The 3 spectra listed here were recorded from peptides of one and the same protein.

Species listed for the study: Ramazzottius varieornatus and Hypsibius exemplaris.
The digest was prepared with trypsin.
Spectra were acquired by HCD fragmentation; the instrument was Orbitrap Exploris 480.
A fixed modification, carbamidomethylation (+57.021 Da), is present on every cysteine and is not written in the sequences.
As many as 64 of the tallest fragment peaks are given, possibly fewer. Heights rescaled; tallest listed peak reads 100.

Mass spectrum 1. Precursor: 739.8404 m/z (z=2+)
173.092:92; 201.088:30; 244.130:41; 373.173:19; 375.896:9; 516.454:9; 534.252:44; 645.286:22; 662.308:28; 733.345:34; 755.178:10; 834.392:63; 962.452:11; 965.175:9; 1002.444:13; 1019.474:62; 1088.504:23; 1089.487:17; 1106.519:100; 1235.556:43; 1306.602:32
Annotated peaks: 173.092 [b_2] | 201.088 [internal-AE] | 244.130 [b_3] | 373.173 [b_4] | 534.252 [y_5] | 645.286 [b_7] | 662.308 [y_6] | 733.345 [y_7] | 834.392 [y_8] | 962.452 [y_9] | 1002.444 [b_11] | 1019.474 [y_10] | 1088.504 [y_11-H2O] | 1089.487 [b_12] | 1106.519 [y_11] | 1235.556 [y_12] | 1306.602 [y_13]
Likeliest peptide: TAAESGQTAQGSNEK [99%]

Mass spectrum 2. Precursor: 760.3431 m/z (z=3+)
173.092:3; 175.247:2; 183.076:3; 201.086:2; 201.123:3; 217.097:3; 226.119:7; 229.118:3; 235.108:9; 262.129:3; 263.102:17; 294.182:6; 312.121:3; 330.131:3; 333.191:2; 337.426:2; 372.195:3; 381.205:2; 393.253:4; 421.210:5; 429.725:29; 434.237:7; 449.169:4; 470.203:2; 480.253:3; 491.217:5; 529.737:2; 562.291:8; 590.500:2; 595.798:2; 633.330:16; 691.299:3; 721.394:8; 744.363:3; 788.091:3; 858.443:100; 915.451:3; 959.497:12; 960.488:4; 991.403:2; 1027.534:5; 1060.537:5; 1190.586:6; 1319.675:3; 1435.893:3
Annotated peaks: 173.092 [internal-AE-CO] | 183.076 [internal-AE-H2O] | 201.086 [internal-AE] | 201.123 [internal-DL-CO] | 226.119 [internal-PQ] | 229.118 [internal-DL] | 235.108 [a_2] | 263.102 [b_2] | 333.191 [y_3] | 372.195 [y_7-H2O++] | 381.205 [y_7++] | 421.210 [y_8-NH3++] | 429.725 [y_8++] | 434.237 [y_4] | 480.253 [y_9++] | 491.217 [b_4] | 562.291 [y_5] | 633.330 [y_6] | 691.299 [b_6] | 744.363 [y_7-NH3] | 858.443 [y_8] | 959.497 [y_9] | 991.403 [b_9] | 1060.537 [y_10]
Likeliest peptide: FDLDAENEGNNTTPQAQTTGR [99%]

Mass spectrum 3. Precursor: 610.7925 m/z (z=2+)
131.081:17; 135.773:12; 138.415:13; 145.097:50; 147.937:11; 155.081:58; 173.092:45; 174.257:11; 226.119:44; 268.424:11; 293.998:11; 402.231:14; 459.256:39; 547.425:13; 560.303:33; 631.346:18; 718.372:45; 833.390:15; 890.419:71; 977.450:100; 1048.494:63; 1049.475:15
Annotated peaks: 145.097 [a_2] | 155.081 [b_2-H2O] | 173.092 [b_2] | 226.119 [b_3-H2O] | 402.231 [y_4] | 459.256 [y_5] | 560.303 [y_6] | 631.346 [y_7] | 718.372 [y_8] | 833.390 [y_9] | 890.419 [y_10] | 977.450 [y_11] | 1048.494 [y_12]
Likeliest peptide: ATASGDSATGPSAK [99%]

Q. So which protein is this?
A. RRM domain-containing protein (RvY_16379-1, A0A1D1VY90, Ramazzottius varieornatus).

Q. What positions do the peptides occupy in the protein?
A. FDLDAENEGNNTTPQAQTTGR (121-141), TAAESGQTAQGSNEK (286-300), ATASGDSATGPSAK (501-514).

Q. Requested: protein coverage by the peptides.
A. Of 712 residues, they cover 50 (7%).